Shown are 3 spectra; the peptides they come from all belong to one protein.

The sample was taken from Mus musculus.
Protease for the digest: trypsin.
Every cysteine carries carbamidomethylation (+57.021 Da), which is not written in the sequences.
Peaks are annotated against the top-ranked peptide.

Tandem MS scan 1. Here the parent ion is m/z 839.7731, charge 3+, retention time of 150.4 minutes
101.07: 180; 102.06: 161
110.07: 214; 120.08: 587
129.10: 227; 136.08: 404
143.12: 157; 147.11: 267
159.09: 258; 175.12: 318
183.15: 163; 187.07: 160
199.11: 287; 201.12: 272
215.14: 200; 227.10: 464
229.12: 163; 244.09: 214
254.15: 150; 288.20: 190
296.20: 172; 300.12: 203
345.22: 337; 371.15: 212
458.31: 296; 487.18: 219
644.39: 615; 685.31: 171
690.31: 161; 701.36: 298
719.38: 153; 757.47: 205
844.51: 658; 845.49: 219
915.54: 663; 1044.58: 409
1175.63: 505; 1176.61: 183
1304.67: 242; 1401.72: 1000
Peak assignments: imm(Q) = 101.07 | imm(E) = 102.06 | imm(F) = 120.08 | imm(W) = 159.09 | y1 = 175.12 | b2 = 187.07 | internal PE-CO = 199.11 | internal IS = 201.12 | internal PE = 227.10 | internal QD = 244.09 | y2 = 288.20 | y3 = 345.22 | y4 = 458.31 | internal PEME = 487.18 | y5 = 644.39 | b6 = 690.31 | y12²⁺ = 701.36 | y6 = 757.47 | y7 = 844.51 | y8 = 915.54 | y9 = 1044.58 | y10 = 1175.63 | y11 = 1304.67 | y12 = 1401.72
Rank 1: GEQDFIISLLPEMEASLWIGLR [secure, 99%]

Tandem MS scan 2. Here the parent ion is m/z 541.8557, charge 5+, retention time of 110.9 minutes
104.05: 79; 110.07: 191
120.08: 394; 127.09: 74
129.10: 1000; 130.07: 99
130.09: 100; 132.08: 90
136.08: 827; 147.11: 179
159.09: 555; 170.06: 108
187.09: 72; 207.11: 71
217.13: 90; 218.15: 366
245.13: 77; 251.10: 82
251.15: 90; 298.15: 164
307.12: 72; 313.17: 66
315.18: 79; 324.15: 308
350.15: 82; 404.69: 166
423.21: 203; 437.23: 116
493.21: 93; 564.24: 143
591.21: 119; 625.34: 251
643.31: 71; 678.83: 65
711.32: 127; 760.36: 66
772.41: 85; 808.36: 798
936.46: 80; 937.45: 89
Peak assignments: imm(H) = 110.07 | imm(F) = 120.08 | y1-H2O = 129.10 | y1-NH3 = 130.09 | imm(Y) = 136.08 | y1 = 147.11 | imm(W) = 159.09 | internal PF-CO = 217.13 | y2 = 218.15 | internal PF = 245.13 | internal HL = 251.15 | internal WK = 315.18 | internal WH = 324.15 | y7²⁺ = 404.69 | b3 = 423.21 | internal WHL = 437.23 | y4 = 493.21 | y5 = 564.24 | y10²⁺ = 643.31 | y11²⁺ = 678.83 | y6 = 711.32 | y12²⁺ = 760.36 | y7 = 808.36 | y8 = 936.46
Rank 1: VWHLYEDKDYAYWKPFACDAK [secure, 99%]

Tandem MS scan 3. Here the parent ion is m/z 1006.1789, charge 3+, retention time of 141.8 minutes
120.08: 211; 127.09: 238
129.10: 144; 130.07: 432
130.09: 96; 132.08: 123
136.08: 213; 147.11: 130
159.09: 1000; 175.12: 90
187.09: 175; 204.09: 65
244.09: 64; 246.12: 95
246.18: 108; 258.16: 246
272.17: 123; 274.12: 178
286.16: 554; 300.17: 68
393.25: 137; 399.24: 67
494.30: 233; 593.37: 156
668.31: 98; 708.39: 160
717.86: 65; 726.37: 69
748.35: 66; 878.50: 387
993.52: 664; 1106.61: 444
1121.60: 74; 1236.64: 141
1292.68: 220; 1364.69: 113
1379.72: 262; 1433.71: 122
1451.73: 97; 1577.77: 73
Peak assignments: imm(F) = 120.08 | y1-H2O = 129.10 | y1-NH3 = 130.09 | y1 = 147.11 | imm(W) = 159.09 | internal DQ = 244.09 | internal SW-CO = 246.12 | y2 = 246.18 | a2 = 258.16 | internal WL-CO = 272.17 | internal SW = 274.12 | b2 = 286.16 | internal WL = 300.17 | y3 = 393.25 | b3 = 399.24 | y4 = 494.30 | y5 = 593.37 | y6 = 708.39 | b13-NH3²⁺ = 717.86 | b13²⁺ = 726.37 | y8 = 878.50 | y9 = 993.52 | y10 = 1106.61 | b11 = 1236.64 | y11 = 1292.68 | b12 = 1364.69 | y12 = 1379.72 | b13-H2O = 1433.71 | b13 = 1451.73
Rank 1: VWLGLSQHSLDQSWSWLDGLDVTFVK [secure, 99%]

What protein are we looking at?
Lymphocyte antigen 75 (Ly75, Q60767).